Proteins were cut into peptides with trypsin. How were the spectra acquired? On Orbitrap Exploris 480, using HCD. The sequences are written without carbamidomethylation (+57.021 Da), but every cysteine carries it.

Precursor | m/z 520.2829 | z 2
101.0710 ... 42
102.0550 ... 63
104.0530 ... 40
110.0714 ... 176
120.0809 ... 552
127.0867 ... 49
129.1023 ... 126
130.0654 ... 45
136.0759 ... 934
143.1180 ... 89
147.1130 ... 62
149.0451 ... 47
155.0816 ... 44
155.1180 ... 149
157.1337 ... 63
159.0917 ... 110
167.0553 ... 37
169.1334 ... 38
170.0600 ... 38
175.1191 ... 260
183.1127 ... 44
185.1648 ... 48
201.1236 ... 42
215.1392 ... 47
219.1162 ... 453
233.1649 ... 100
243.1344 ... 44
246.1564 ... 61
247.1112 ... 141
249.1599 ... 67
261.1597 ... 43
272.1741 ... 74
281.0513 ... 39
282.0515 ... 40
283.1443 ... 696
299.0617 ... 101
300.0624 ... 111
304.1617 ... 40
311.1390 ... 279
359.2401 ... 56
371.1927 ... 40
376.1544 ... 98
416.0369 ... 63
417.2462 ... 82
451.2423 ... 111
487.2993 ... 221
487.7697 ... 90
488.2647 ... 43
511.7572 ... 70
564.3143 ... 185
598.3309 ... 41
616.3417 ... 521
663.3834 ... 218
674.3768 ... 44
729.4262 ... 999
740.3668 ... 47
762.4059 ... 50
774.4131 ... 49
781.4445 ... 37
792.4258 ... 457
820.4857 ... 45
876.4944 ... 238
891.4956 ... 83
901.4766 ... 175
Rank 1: YFIEQIAR, 99%
Mods: none
Precursor error: +1.4 ppm
Matched intensity: 55%
Bonds covered: 7 of 7
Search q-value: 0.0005
Precursor neutral mass: 1038.551 Da
Residues whose order the peaks leave open: none
Matched peaks:
101.0710	immonium Q
102.0550	immonium E
120.0809	immonium F
136.0759	immonium Y
175.1191	y1+
215.1392	IE-CO internal
233.1649	FI-CO internal
243.1344	IE internal
246.1564	y2+
261.1597	FI internal
283.1443	a2+
311.1390	b2+
359.2401	y3+
371.1927	IEQ internal
487.2993	y4+
598.3309	y5-H2O+
616.3417	y5+
729.4262	y6+
876.4944	y7+